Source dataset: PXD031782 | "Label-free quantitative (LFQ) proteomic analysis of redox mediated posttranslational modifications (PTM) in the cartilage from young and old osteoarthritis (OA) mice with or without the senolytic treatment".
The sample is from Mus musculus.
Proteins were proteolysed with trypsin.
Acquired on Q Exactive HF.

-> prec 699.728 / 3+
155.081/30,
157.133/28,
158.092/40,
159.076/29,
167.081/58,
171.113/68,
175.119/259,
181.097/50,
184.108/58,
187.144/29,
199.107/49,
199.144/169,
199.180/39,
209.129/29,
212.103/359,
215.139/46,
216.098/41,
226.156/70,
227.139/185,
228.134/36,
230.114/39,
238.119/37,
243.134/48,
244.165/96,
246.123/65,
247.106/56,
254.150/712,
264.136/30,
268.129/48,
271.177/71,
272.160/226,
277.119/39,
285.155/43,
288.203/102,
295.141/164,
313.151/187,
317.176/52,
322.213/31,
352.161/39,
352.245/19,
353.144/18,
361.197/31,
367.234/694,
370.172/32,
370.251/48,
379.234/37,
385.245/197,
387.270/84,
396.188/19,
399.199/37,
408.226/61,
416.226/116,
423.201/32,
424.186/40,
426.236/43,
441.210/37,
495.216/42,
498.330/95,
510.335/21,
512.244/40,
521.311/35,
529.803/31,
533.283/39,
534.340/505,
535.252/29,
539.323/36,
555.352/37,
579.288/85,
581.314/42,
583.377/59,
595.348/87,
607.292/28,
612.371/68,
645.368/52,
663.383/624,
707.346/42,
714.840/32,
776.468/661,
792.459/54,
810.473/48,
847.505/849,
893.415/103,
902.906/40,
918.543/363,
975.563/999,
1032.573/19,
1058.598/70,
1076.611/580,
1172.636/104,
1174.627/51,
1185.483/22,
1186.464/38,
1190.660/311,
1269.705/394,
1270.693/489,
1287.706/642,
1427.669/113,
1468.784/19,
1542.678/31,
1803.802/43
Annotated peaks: 975.56 is y9 | 847.51 is y7 | 254.15 is b2-H2O | 367.23 is b3-H2O | 776.47 is y6 | 1287.71 is y12 | 663.38 is y5 | 1076.61 is y10 | 534.34 is y4 | 1269.71 is y12-H2O | 918.54 is y8 | 212.10 is int(PN) | 1190.66 is y11 | 175.12 is y1 | 272.16 is b2 | 385.25 is b3 | 313.15 is int(TPN) | 295.14 is int(TPN-H2O) | 1172.64 is y11-H2O | 288.20 is y2 | 244.17 is a2 | 498.33 is b4 | 387.27 is y3 | 271.18 is y2-NH3 | 1058.60 is y10-H2O | 612.37 is b6 | 171.11 is b1 | 184.11 is int(PN-CO) | 792.46 is b8-H2O | 645.37 is y5-H2O | 181.10 is int(PT-H2O) | 199.11 is int(PT) | 243.13 is int(LE) | 810.47 is b8 | 215.14 is int(TL) | 216.10 is int(NT) | 158.09 is y1-NH3 | 512.24 is int(PNTGAA) | 230.11 is int(TGA) | 277.12 is int(EF) | 441.21 is int(PNTGA) | 555.35 is b5 | 228.13 is int(LGG) | 370.17 is int(PNTG) | 529.80 is y10-H2O++ | 155.08 is int(GP) | 159.08 is int(TG) | 187.14 is int(TL-CO) | 1468.78 is y14-NH3
Best hit: [+57.0215]-LTLLGGPTPNTGAALEFVLR - fairly confident, 90%
Chemical formula: C95H157N25O28; Theoretical neutral mass: 2096.1630 Da; Explained intensity: 78%; Backbone bonds with an ion: 18 of 19; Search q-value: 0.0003; Source protein: Collagen alpha-3(VI) chain (Col6a3, E9PWQ3); Protein positions: 1095-1114; Taxon: Mus musculus; Residues the ladder does not order: P7-T8